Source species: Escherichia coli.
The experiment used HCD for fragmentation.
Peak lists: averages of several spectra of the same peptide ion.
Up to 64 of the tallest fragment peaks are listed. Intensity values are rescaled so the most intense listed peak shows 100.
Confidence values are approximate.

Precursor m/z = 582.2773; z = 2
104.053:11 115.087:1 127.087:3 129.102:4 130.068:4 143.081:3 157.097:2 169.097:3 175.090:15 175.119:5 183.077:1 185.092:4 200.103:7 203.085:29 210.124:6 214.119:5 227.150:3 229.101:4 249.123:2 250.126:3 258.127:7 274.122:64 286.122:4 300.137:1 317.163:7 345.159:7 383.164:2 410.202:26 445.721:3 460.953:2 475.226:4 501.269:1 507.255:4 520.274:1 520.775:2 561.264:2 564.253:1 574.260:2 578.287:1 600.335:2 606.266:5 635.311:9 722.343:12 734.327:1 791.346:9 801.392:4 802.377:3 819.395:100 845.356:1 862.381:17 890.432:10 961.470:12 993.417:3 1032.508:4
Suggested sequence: MAAAPSGASTGSR, very strong
Mods: none | Matched intensity: 77% | Cleavages seen: 9 of 12 | Organism: Escherichia coli | Residues the ladder does not order: S9-S12
Peaks accounted for:
  175.119 y1
  507.255 y5
  578.287 y6
  635.311 y7
  722.343 y8
  819.395 y9
  410.202 y9++
  890.432 y10
  445.721 y10++
  961.470 y11
  1032.508 y12
  203.085 b2
  274.122 b3
  345.159 b4
  561.264 y6-NH3
  801.392 y9-H2O
  802.377 y9-NH3
  175.090 a2
  317.163 a4
  115.087 internal AA-CO
  143.081 internal AA
  157.097 internal PS-CO
  169.097 internal AP
  185.092 internal PS
  214.119 internal AAA
  104.053 imm. M